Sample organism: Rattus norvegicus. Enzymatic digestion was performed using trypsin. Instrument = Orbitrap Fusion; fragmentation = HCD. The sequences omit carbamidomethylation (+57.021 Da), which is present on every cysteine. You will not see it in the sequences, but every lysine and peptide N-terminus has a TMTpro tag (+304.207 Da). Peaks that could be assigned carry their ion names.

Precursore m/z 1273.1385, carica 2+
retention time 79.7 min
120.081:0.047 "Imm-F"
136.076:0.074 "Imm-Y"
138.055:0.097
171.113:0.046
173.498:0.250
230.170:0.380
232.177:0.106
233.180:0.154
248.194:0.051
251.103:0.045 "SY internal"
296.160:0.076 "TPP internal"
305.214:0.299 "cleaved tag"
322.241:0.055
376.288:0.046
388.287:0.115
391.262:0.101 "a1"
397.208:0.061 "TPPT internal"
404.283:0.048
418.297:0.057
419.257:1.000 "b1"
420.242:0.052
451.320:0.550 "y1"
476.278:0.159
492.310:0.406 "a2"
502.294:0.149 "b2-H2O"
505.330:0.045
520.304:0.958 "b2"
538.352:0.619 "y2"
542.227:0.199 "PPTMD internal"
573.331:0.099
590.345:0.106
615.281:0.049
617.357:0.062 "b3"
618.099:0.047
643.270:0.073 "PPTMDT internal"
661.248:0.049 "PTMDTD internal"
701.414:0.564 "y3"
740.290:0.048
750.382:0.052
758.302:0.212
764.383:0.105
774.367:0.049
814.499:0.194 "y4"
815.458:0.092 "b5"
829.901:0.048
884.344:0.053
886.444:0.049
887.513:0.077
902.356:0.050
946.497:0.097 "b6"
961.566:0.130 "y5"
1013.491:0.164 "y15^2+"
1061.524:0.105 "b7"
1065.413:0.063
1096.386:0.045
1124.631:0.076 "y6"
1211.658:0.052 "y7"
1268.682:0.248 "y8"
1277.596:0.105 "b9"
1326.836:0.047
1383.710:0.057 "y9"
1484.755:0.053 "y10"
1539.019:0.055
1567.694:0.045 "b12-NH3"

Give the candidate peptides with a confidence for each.
1. NTPPTMDTDGSYFLYSK	very strong

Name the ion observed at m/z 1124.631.
mz=1124.631; ion=y6; description=the last 6 residues (YFLYSK), charge 1+